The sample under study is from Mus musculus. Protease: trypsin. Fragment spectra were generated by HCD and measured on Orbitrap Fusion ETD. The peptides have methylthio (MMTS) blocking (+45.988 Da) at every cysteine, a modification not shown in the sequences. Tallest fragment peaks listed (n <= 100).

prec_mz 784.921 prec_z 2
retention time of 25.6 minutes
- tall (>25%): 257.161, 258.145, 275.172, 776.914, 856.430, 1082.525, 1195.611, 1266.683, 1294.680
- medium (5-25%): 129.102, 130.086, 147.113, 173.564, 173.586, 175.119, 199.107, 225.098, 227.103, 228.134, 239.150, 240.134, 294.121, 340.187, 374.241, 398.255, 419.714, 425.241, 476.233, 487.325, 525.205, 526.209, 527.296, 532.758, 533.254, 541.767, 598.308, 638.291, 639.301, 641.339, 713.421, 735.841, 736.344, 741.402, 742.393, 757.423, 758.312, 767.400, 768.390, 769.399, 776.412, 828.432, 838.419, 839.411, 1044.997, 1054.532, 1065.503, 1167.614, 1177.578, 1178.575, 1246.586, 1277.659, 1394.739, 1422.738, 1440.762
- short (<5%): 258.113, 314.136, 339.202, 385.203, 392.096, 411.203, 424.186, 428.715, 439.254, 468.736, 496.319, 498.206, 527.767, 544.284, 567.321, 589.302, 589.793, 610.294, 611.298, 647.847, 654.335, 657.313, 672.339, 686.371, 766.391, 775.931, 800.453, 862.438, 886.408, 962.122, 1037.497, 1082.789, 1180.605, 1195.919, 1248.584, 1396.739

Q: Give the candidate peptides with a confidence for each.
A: RLQENQSPELVQK
How sure: 99%

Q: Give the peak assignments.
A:
y1 147.113
y2 275.172
y3 374.241
y4 487.325
y6 713.421
y7 800.453
b3 398.255
b4 527.296
b5 641.339
b6 769.399
b6^2 385.203
b7 856.430
b7^2 428.715
b9 1082.525
b9^2 541.767
b10 1195.611
b10^2 598.308
b11 1294.680
b11^2 647.847
b12 1422.738
y1-H2O 129.102
y1-NH3 130.086
y2-H2O 257.161
y2-NH3 258.145
y12-H2O 1394.739
b7-H2O 838.419
b7-NH3 839.411
b7-H2O^2 419.714
b8-NH3^2 468.736
b9-NH3 1065.503
b9-H2O^2 532.758
b9-NH3^2 533.254
b10-NH3 1178.575
b10-H2O^2 589.302
b10-NH3^2 589.793
b11-NH3 1277.659
a6 741.402
a7 828.432
a9 1054.532
a10 1167.614
a11 1266.683
prec-NH3^2 776.412
internal PE-CO 199.107
internal PE 227.103
internal VQ 228.134
internal SPE 314.136
internal PEL 340.187
internal PELV 439.254
prec-NH3^2 13C 776.914

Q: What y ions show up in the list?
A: y1, y2, y3, y4, y6 and y7.

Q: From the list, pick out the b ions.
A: b3, b4, b5, b6, b7, b9, b10, b11 and b12.